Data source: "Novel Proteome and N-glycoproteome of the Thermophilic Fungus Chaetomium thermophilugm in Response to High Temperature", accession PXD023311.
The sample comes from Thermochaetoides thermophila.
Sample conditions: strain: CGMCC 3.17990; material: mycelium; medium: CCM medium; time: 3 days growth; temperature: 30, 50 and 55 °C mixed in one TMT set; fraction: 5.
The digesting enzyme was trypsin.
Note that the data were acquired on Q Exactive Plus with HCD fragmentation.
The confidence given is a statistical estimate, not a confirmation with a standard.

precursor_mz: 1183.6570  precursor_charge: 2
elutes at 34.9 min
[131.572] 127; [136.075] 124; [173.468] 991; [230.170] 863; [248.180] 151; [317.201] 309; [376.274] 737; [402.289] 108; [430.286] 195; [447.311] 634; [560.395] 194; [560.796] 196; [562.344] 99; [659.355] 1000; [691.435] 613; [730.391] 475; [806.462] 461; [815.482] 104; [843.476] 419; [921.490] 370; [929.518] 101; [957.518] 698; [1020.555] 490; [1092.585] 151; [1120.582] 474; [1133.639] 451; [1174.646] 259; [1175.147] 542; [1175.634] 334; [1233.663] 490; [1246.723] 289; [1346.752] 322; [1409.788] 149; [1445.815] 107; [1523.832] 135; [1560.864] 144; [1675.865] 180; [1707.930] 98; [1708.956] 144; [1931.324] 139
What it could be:
* [+229.1629]-SLGGDALNYLIVDDMIAK[+229.1629] - 99%
Modifications: a TMT 6/10/11-plex tag on the N-terminus and a TMT 6/10/11-plex tag on K18
Monoisotopic mass: 2365.2969 Da
Share of listed intensity explained: 83%
Cleavages seen: 15 of 17
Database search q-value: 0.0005
Protein: Heat shock protein 70-like protein (CTHT_0015230, G0S1X9)
Measured neutral mass: 2365.299 Da
Stretches of unproven order: G3-D5
Assigned peaks:
136.08,Imm-Y
230.17,tag ion
317.20,b1
376.27,y1
402.29,a2
430.29,b2
447.31,y2
560.40,y3
659.36,b5
691.44,y4
730.39,b6
806.46,y5
815.48,a7
843.48,b7
921.49,y6
929.52,a8
957.52,b8
1020.56,y7
1092.59,a9
1120.58,b9
1133.64,y8
1174.65,precursor-H2O²⁺
1175.15,precursor-NH3²⁺
1233.66,b10
1246.72,y9
1346.75,b11
1409.79,y10
1445.82,b12
1523.83,y11
1675.87,b14